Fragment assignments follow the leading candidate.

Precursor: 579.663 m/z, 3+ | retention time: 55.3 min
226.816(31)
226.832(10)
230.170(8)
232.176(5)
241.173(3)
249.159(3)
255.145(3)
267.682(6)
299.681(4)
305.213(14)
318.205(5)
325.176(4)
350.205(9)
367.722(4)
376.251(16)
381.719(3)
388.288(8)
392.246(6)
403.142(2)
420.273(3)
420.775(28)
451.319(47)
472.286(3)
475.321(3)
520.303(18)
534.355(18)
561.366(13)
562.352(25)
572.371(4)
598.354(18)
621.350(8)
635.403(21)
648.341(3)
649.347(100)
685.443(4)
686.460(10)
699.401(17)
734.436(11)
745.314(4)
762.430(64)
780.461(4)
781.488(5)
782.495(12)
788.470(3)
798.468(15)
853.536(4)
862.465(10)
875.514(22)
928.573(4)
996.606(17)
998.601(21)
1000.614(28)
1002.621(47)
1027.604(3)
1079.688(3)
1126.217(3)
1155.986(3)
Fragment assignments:
y2-CH4SO(2+): 267.682
y2(2+): 299.681
intact tag: 305.213
y3-CH4SO(2+): 318.205
y3(2+): 350.205
b1: 392.246
y1: 451.319
b2: 520.303
y2-CH4SO: 534.355
y2: 598.354
a3: 621.350
y3-CH4SO: 635.403
b3: 649.347
y3: 699.401
a4: 734.436
b4: 762.430
y4-CH4SO: 798.468
y4: 862.465
b5: 875.514
Sequences that fit:
* (tmtpro)-SQEIIYTM(ox)K(tmtpro) (confidence 99%)
Bond coverage: 8 of 8; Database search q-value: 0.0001; Protein match: Energy-dependent translational throttle protein EttA (ettA, Q6MNC7); Position in protein: 2-10; Species: Bdellovibrio bacteriovorus; Neutral mass: 1735.967 Da; Order not shown by the fragments: none

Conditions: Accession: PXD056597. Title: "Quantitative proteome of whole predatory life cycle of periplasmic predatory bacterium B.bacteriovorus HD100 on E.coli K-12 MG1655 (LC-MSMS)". Sample species: Bdellovibrio bacteriovorus HD100. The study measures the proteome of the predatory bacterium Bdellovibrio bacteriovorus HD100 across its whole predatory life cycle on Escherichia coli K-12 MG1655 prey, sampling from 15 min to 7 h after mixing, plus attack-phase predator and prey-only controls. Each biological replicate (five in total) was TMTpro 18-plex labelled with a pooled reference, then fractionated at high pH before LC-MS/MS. Proteins were subjected to digestion with trypsin. Data acquired on Orbitrap Fusion Lumos.